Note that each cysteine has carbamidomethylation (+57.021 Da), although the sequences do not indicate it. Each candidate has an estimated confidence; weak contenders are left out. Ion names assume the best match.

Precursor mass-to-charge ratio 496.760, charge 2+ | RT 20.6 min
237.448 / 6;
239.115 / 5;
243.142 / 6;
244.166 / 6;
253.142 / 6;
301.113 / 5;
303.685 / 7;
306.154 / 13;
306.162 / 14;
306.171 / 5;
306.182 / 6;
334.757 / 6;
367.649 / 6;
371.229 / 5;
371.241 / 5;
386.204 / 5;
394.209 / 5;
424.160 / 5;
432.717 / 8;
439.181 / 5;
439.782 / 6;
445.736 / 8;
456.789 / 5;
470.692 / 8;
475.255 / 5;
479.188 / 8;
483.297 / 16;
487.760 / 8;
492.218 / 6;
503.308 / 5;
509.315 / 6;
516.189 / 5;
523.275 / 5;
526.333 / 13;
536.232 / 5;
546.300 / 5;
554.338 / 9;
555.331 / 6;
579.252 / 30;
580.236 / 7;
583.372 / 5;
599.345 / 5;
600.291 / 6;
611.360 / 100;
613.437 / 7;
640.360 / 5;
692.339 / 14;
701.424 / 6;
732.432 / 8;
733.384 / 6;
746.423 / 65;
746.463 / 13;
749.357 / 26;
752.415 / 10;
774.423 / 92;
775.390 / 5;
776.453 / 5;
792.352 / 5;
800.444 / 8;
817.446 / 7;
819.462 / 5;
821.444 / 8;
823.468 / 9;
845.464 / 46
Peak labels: 439.181 y4+, 483.297 b5+, 554.338 b6+, 611.360 b7+, 306.182 b7++, 774.423 b8+, 845.464 b9+, 746.423 a8+, 487.760 precursor-H2O++
Best hit: RALAAAGYAE
Probability: 95%
Modified residues: none; Explained intensity: 46%; Termini: one end was not made by the enzyme; Residues whose order the peaks leave open: R1-A5

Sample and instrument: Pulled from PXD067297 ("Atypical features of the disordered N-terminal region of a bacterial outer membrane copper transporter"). The sample derives from Caulobacter vibrioides NA1000. Sample details: strain: NA1000; medium: PYE. Proteins were subjected to digestion with trypsin. Measured on timsTOF Pro.